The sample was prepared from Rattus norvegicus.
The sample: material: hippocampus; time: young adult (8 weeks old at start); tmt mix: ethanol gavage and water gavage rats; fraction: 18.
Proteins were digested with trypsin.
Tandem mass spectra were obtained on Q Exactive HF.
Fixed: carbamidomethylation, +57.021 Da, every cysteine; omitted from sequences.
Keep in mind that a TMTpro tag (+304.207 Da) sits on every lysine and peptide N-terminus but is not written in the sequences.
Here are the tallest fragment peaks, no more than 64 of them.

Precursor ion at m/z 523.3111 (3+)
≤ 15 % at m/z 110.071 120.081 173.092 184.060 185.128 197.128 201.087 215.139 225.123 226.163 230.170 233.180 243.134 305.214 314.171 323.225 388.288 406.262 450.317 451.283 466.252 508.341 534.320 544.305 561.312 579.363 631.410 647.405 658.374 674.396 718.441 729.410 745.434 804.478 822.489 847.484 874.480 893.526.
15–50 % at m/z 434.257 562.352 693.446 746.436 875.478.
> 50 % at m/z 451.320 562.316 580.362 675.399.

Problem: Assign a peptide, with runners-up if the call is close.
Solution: EQLAELEK, probability 99%

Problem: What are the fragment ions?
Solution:
* 173.092 = internal AE-CO
* 185.128 = internal LA
* 201.087 = internal AE
* 215.139 = internal EL-CO
* 225.123 = internal EL-H2O
* 226.163 = y1^2+
* 243.134 = internal EL
* 305.214 = tag ion
* 314.171 = internal LAE
* 406.262 = a1
* 434.257 = b1
* 451.320 = y1
* 534.320 = a2
* 544.305 = b2-H2O
* 562.316 = b2
* 562.352 = y2-H2O
* 580.362 = y2
* 647.405 = a3
* 658.374 = b3-NH3
* 675.399 = b3
* 693.446 = y3
* 718.441 = a4
* 729.410 = b4-NH3
* 746.436 = b4
* 804.478 = y4-H2O
* 822.489 = y4
* 847.484 = a5
* 875.478 = b5
* 893.526 = y5

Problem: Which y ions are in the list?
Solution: y1, y2, y3, y4 and y5.